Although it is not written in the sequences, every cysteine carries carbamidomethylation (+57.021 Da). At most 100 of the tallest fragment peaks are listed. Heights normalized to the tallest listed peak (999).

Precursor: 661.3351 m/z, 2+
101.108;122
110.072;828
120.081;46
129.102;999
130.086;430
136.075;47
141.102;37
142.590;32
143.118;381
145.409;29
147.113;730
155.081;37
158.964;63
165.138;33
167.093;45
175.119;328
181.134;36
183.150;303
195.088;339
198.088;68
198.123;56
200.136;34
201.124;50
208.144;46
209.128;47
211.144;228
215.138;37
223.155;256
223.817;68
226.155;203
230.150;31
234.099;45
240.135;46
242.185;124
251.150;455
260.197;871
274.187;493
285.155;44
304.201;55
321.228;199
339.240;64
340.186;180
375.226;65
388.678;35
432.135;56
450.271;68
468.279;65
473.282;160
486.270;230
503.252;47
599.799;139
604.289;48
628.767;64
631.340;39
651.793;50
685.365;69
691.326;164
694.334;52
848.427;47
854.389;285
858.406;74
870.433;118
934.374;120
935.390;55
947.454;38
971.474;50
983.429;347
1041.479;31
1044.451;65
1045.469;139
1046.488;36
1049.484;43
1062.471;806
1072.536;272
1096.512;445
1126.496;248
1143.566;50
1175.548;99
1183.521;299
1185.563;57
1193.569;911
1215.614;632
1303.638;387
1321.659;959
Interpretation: KPLEYSNDDIK
Assignment confidence: confident, 99%
Other contenders: nothing close
Mods: none
Precursor mass error: -0.4 ppm
Stretches of unproven order: N7-D8
Fragment assignments: [(129.102, "y1-H2O"), (1321.659, "precursor"), (1193.569, "y10"), (260.197, "y2"), (1062.471, "b9"), (147.113, "y1"), (1096.512, "y9"), (130.086, "y1-NH3"), (983.429, "y8"), (854.389, "y7"), (226.155, "b2"), (321.228, "b3-H2O"), (340.186, "internal-PLE"), (691.326, "y6"), (242.185, "y2-H2O"), (101.108, "a1"), (1175.548, "b10"), (450.271, "b4-H2O"), (1044.451, "b9-H2O"), (468.279, "b4"), (375.226, "y3"), (339.240, "b3"), (432.135, "internal-SNDD"), (604.289, "y5"), (136.075, "immonium Y"), (209.128, "b2-NH3"), (503.252, "internal-PLEY"), (208.144, "b2-H2O"), (631.340, "b5"), (947.454, "b8")]

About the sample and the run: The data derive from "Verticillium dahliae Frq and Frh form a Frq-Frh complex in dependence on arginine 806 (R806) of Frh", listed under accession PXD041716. Source species: Verticillium dahliae JR2. The sample: strain: JR2; material: mycelium; medium: simulated xylem medium; time: 2 days; extract: GFP pull-down eluate. Digest: trypsin. Mass spectrometer used: Q Exactive HF. Processing: isotope clusters collapsed and converted to charge 1; other peaks left as measured.